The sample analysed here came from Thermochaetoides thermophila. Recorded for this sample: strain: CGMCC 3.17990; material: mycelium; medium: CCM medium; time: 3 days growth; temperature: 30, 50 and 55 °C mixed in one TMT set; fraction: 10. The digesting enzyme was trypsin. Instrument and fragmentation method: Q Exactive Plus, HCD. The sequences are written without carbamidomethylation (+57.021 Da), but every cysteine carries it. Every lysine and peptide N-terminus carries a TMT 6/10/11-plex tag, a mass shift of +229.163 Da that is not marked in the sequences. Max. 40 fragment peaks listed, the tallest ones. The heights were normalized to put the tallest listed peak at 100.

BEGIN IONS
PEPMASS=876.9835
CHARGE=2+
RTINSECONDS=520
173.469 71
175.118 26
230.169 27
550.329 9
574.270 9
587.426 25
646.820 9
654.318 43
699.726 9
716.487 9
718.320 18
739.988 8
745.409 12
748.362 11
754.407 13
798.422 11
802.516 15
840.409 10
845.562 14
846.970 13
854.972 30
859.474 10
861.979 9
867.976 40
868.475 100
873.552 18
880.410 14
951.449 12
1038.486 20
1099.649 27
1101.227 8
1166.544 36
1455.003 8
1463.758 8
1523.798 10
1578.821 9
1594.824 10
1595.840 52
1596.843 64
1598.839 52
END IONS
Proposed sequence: KQSAPEGSYTAR, probability 99%
Elemental formula: C70[13C]8H127N19[15N]2O24; Calculated mass: 1751.9572 Da; Mass error: -2.7 ppm; Matched intensity: 50%; Protein: Histidine biosynthesis trifunctional protein (CTHT_0060690, G0SF38); Protein positions: 310-321; Measured neutral mass: 1751.952 Da; Order not shown by the fragments: P5-E6, G7-T10
Peak labels:
  175.12 y1
  230.17 tag ion
  550.33 b6++
  587.43 b1
  654.32 y6
  745.41 b10-H2O++
  754.41 b10++
  802.52 b3
  845.56 a4
  867.98 precursor-H2O++
  868.48 precursor-NH3++
  873.55 b4
  880.41 y8
  951.45 y9
  1038.49 y10
  1099.65 b6
  1166.54 y11